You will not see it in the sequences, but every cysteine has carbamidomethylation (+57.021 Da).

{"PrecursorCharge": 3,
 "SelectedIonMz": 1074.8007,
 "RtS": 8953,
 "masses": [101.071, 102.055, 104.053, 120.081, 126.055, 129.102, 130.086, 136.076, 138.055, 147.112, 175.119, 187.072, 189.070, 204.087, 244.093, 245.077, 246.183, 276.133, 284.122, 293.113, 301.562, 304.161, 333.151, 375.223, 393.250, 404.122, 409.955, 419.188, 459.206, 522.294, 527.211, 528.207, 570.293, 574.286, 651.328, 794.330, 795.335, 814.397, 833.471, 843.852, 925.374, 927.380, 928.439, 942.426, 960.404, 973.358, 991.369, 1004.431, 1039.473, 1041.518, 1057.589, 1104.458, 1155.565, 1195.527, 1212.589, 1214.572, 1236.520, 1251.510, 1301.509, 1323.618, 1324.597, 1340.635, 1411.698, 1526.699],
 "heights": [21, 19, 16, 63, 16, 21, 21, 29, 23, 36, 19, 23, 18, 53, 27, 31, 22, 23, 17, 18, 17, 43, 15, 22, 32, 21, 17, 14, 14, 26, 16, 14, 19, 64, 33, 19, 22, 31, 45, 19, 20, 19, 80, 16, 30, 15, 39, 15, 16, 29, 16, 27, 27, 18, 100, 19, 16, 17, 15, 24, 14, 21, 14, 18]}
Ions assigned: 147.112 y1 +K; 246.183 y2 +V; 393.250 y3 +F; 522.294 y4 +E; 651.328 y5 +E; 814.397 y6 +Y; 928.439 y7 +N; 1041.518 y8 +I; 1155.565 y9 +N; 1212.589 y10 +G; 1340.635 y11 +Q; 1411.698 y12 +A; 1526.699 y13 +D; 459.206 b4; 991.369 b8; 1104.458 b9 +L; 1251.510 b10 +F; 129.102 y1-H2O; 130.086 y1-NH3; 1323.618 y11-NH3; 973.358 b8-H2O; 187.072 int DA; 189.070 int GM; 244.093 int DQ; 245.077 int DE; 276.133 int FQ; 293.113 int YE; 404.122 int CDQ; 101.071 Imm-Q; 102.055 Imm-E; 104.053 Imm-M; 120.081 Imm-F; 136.076 Imm-Y
Plausible peptides: {"LTDEECDQLFQGMEDAQGNINYEEFVK": "99%"}
PTMs: only the fixed ones
Chemical formula: C137H204N34O52S2
Theoretical neutral mass: 3221.3805 Da
Cleavages seen: 17 of 26
From protein: EF-hand domain-containing protein (DPMN_078217, A0A9D4BQB1)
Protein positions: 116-142
Observed mass: 3221.380 Da
Order not fixed by the main ion series: L1-E4, E5-Q8, Q11-E14

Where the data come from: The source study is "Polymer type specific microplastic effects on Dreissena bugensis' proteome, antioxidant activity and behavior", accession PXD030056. Sample species: Dreissena rostriformis bugensis. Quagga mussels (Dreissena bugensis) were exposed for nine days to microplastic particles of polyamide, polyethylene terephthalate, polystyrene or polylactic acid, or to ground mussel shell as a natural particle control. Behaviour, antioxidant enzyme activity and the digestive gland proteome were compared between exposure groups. Cleavage enzyme: trypsin. Recorded on Q Exactive HF-X.